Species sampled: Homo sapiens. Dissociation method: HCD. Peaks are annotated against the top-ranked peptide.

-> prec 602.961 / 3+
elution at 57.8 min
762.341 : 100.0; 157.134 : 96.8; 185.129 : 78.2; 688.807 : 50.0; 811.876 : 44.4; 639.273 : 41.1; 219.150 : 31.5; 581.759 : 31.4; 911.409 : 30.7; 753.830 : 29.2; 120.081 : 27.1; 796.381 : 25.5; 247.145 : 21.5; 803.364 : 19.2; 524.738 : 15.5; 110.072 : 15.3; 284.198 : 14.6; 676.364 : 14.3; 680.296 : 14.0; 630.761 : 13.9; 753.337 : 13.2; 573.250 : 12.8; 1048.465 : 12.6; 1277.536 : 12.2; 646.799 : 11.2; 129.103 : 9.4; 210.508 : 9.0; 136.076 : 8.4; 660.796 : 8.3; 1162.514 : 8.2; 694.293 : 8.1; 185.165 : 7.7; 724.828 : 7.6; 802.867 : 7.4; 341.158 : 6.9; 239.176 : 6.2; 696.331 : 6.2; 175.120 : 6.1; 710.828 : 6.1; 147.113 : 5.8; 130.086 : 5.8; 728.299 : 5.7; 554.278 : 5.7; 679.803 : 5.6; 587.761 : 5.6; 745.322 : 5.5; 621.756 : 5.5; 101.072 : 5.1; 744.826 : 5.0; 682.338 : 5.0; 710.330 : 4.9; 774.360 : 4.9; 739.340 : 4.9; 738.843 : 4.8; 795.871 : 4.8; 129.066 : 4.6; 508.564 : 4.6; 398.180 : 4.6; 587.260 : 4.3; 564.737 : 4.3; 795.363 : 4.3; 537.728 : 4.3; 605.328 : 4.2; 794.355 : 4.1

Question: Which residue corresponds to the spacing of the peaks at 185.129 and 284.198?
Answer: Delta = 99.069; match: valine (V) (residue mass 99.068).

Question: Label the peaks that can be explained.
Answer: 341.158 = y4, 398.180 = y5 +G, 554.278 = y6 +R, 682.338 = y7 +Q, 796.381 = y8 +N, 911.409 = y9 +D, 1048.465 = y10 +H, 524.738 = y10^2, 1162.514 = y11 +N, 581.759 = y11^2, 1277.536 = y12 +D, 639.273 = y12^2, 688.807 = y13^2 +V, 762.341 = y14^2 +F, 508.564 = y14^3, 811.876 = y15^2 +V, 185.129 = b2 +AL, 284.198 = b3 +V, 129.066 = y2-H2O, 573.250 = y11-NH3^2, 630.761 = y12-NH3^2, 679.803 = y13-H2O^2, 680.296 = y13-NH3^2, 753.337 = y14-H2O^2, 753.830 = y14-NH3^2, 802.867 = y15-H2O^2, 803.364 = y15-NH3^2, 157.134 = a2, 219.150 = int. VF-CO, 247.145 = int. VF, 101.072 = immonium Q, 110.072 = immonium H, 120.081 = immonium F

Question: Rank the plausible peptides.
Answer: ALVFVDNHDNQRGHGAG, probability 99%